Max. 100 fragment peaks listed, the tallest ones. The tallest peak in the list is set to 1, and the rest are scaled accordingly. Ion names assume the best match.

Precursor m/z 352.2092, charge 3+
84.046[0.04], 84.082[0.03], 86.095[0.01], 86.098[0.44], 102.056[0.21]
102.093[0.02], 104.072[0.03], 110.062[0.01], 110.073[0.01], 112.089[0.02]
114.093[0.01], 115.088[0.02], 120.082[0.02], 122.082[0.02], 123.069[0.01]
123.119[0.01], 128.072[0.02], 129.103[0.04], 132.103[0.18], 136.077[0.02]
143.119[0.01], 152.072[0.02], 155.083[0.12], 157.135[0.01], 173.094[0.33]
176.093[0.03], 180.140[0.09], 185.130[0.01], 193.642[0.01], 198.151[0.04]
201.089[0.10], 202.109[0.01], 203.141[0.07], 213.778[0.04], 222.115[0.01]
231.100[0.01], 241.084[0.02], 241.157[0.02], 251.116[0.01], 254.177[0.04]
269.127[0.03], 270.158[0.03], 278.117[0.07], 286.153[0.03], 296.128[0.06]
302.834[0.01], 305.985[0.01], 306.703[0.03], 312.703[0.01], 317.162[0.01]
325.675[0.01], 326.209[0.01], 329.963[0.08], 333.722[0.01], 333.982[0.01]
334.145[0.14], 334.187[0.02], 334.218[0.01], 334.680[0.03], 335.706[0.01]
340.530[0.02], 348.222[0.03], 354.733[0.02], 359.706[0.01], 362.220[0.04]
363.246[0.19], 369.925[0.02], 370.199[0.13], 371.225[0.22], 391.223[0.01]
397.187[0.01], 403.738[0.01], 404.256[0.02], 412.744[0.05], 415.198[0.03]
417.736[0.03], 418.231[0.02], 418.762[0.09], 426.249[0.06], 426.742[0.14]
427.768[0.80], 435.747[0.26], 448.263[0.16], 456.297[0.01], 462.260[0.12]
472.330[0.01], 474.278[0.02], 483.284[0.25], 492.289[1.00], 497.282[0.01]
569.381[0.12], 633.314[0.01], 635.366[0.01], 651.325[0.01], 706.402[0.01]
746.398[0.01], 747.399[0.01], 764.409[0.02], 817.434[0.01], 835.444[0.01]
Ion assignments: 132.103 = y1 +L, 203.141 = y2 +A, 472.330 = y4 +RI, 569.381 = y5 +P, 363.246 = y6²⁺ +R, 427.768 = y7²⁺ +E, 492.289 = y8²⁺ +E, 201.089 = b2 +AE, 370.199 = b6²⁺, 426.742 = b7²⁺ +I, 462.260 = b8²⁺ +A, 114.093 = y1-H2O, 185.130 = y2-H2O, 354.733 = y6-NH3²⁺, 418.762 = y7-H2O²⁺, 483.284 = y8-H2O²⁺, 835.444 = b7-NH3, 417.736 = b7-H2O²⁺, 418.231 = b7-NH3²⁺, 173.094 = a2, 286.153 = internal ER, 397.187 = internal EER-H2O, 415.198 = internal EER, 84.046 = imm E-H2O, 86.098 = imm L/I, 102.056 = imm E, 112.089 = imm R-NH3
Best candidate: AEERPRIAL
Estimated confidence: 0.99
Other contenders: none in contention
PTMs: none
Molecular formula: C45H79N15O14
Monoisotopic mass: 1053.5931 Da
Backbone bonds with an ion: 8 of 8
Measured neutral mass: 1053.606 Da
Residues the ladder does not order: none

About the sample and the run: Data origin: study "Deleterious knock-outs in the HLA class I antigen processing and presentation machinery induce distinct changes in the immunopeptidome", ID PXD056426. Material from Homo sapiens was analysed. The peptides were analyzed without enzymatic digestion. Tandem mass spectra were obtained on Q Exactive HF by means of HCD fragmentation.